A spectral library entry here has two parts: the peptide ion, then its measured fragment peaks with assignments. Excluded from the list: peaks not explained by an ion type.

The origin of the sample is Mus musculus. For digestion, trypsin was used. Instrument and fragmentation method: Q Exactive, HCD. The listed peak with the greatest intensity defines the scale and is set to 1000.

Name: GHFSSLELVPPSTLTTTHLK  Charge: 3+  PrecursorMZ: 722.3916
157.097  105 int(PS-28)
167.093  240 a2
167.117  94 int(PP-28)
173.129  69 int(SL-28)
185.093  128 int(PS)
185.165  106 int(LV-28)
195.088  602 b2
195.113  81 int(PP)
201.124  68 int(SL)
213.159  106 int(LV)
243.134  122 int(LE)
251.150  89 int(HL)
260.197  319 y2
282.145  119 int(PPS)
324.146  129 b3-18
342.156  395 b3
397.255  151 y3
429.186  151 b4
496.274  84 int(PPSTL)
498.207  99 b5-18
498.302  67 y4
598.337  411 y11^2
611.294  271 b6-18
629.303  96 b6
700.400  286 y6
740.333  275 b7-18
758.348  1000 b7
813.480  97 y7
843.432  88 a8
871.430  758 b8
953.495  77 b18^2
970.497  327 b9
1001.563  262 y9
1098.604  498 y10
1195.662  579 y11
P(correct): 0.99

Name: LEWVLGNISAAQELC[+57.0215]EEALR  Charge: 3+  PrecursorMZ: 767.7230
159.091  1000 imm W
172.073  112 int(GN)
175.120  463 y1
200.103  140 int(AQ)
212.103  131 int(SAA-18)
215.139  433 a2
230.113  76 int(SAA)
243.134  371 b2
285.156  97 int(LGN)
288.201  122 y2
359.238  130 y3
429.213  326 b3
488.284  250 y4
528.281  156 b4
599.317  70 y5-18
617.326  238 y5
777.359  723 y6
784.433  82 a7
812.434  91 b7
890.437  551 y7
1019.481  357 y8
1130.502  72 y9-17
1147.546  143 y9
1218.568  138 y10
1376.648  109 y12
P(correct): 0.99